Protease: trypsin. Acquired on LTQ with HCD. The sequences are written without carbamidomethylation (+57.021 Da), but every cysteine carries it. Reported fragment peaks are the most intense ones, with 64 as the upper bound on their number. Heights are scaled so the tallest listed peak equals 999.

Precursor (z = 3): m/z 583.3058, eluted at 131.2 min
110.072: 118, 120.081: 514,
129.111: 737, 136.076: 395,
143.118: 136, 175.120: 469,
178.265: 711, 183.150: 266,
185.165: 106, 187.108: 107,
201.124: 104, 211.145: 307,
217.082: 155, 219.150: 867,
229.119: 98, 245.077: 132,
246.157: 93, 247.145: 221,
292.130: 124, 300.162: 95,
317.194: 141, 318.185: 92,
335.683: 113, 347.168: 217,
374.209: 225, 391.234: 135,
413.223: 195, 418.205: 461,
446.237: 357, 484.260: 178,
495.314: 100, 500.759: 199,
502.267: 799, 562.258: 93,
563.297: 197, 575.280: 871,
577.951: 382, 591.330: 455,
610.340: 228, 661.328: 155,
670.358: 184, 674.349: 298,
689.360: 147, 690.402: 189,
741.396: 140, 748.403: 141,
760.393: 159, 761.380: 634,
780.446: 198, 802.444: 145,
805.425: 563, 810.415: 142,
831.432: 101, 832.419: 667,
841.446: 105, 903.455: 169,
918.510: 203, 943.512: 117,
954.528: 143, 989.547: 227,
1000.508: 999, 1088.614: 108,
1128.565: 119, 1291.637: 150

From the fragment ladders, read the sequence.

Precursor neutral mass is 1746.896 Da (m/z 583.3058, charge state 3+).

y series, read from the C-terminus, starting from water plus a proton (19.018):
y1 175.120: +156.102 = R
y2 246.157: +71.037 = A
y3 317.194: +71.037 = A
y4 446.237: +129.043 = E
y5 575.280: +129.043 = E
y6 674.349: +99.069 = V
y7 761.380: +87.031 = S
y8 832.419: +71.039 = A
y9 903.455: +71.036 = A
y10 1000.508: +97.053 = P
y11 1128.565: +128.057 = Q
y12 1291.637: +163.072 = Y
From the final y ion to the full peptide (MH+): 456.27 = a stretch that the mass alone does not identify

Starting from a proton (1.007), the b series reads from the N-terminus:
b2 247.145: +246.138 = perhaps F + V (order unknown)
b ion 748.403: +501.258 = a stretch that the mass alone does not identify

b 247.145 plus y 1291.637 differs from the neutral mass plus two protons by 210.13 = perhaps L/I + P (order unknown)

From these steps alone: {246.138}{210.13}YQPAASVEEAAR.

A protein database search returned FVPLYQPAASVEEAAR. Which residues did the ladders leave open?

246.138: FV, 246.137 by calculation
210.13: PL, 210.137 by calculation
The whole peptide comes to 1746.894 Da, against 1746.896 measured.

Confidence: 0.99
Peak labels:
  175.120 y1+ +R
  246.157 y2+ +A
  317.194 y3+ +A
  446.237 y4+ +E
  575.280 y5+ +E
  674.349 y6+ +V
  761.380 y7+ +S
  832.419 y8+ +A
  903.455 y9+ +A
  1000.508 y10+ +P
  500.759 y10++
  1128.565 y11+ +Q
  1291.637 y12+ +Y
  247.145 b2+ +FV
  748.403 b6+
  219.150 a2+
  183.150 int(PL-CO)
  187.108 int(SV)
  201.124 int(VE-CO)
  211.145 int(PL)
  229.119 int(VE)
  292.130 int(YQ)
  374.209 int(PLY)
  502.267 int(PLYQ)
  670.358 int(PLYQPA)
  120.081 F immonium
  136.076 Y immonium